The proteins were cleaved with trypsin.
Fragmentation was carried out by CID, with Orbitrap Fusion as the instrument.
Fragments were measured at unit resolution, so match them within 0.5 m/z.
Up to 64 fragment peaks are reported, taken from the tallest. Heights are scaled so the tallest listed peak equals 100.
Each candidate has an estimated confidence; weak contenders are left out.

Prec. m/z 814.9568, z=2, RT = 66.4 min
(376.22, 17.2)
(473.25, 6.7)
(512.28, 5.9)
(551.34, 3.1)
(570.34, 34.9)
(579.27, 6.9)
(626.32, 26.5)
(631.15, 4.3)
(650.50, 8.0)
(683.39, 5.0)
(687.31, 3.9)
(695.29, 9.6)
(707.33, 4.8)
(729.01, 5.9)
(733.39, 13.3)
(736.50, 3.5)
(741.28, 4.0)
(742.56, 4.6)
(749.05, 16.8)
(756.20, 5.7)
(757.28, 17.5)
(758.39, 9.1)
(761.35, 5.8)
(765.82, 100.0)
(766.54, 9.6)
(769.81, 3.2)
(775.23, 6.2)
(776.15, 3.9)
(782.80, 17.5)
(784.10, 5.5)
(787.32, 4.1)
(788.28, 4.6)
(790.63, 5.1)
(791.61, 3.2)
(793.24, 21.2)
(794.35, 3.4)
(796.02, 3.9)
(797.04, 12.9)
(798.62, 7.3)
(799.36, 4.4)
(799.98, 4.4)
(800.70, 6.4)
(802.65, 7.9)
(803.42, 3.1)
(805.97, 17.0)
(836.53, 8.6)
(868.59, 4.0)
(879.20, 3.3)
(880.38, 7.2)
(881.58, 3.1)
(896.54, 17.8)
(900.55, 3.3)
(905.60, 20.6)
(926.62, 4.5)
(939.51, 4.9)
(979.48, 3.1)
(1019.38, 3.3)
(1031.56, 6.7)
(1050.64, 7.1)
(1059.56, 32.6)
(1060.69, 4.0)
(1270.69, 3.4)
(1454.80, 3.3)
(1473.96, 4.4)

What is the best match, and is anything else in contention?
[+229.1629]-EGYK[+42.0106]FYPPK[+229.1629], 0.99

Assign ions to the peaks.
376.22 y1, 473.25 y2, 551.34 a3, 570.34 y3, 579.27 b3, 733.39 y4, 805.97 parent-H2O^2, 880.38 y5, 881.58 y5+i, 896.54 b5, 1031.56 a6, 1050.64 y6, 1059.56 b6, 1060.69 b6+i, 1270.69 y8

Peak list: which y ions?
y1, y2, y3, y4, y5, y6 and y8.

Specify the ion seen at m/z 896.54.
Peak at m/z 896.54, assigned b5: the first 5 residues (EGYKF), charge 1+.